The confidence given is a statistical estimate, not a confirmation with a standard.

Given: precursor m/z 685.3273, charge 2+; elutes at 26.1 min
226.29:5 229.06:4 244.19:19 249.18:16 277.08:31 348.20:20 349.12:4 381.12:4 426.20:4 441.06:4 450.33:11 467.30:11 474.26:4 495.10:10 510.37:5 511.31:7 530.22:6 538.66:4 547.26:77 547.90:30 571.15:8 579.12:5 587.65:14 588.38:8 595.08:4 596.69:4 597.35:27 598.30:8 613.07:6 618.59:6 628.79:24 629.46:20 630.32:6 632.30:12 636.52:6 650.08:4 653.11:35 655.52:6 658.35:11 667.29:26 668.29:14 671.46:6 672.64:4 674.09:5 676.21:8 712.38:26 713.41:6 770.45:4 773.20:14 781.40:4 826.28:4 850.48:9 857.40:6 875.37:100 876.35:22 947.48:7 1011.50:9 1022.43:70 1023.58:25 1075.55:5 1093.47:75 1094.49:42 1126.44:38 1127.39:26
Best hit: LYAFYDSEHPK
How sure: 99%
Also possible: n/a
Mods: none; Chemical formula: C65H88N14O19; Precursor mass error: +3.7 ppm; Intensity explained: 69%; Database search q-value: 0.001; Organism: Trypanosoma brucei
Matched peaks: {"y2": 244.19, "y3": 381.12, "y4": 510.37, "y5": 597.35, "y6": 712.38, "y7": 875.37, "y8": 1022.43, "y9": 1093.47, "y9++": 547.26, "y10++": 628.79, "b2": 277.08, "b3": 348.20, "b4": 495.10, "b5": 658.35, "b6": 773.20, "b9": 1126.44, "y7-H2O": 857.40, "y9-H2O": 1075.55, "a2": 249.18, "a4": 467.30, "y5 13C": 598.30, "y6 13C": 713.41, "y7 13C": 876.35, "y8 13C": 1023.58, "y9 13C": 1094.49, "b9 13C": 1127.39}

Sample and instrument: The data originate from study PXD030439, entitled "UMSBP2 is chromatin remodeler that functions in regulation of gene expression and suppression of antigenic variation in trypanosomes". Taxon: Trypanosoma brucei. Digestion enzyme: trypsin. The measurements used LTQ Orbitrap as the mass spectrometer and CID for fragmentation. Low-resolution MS/MS; allow 0.5 m/z on fragment masses.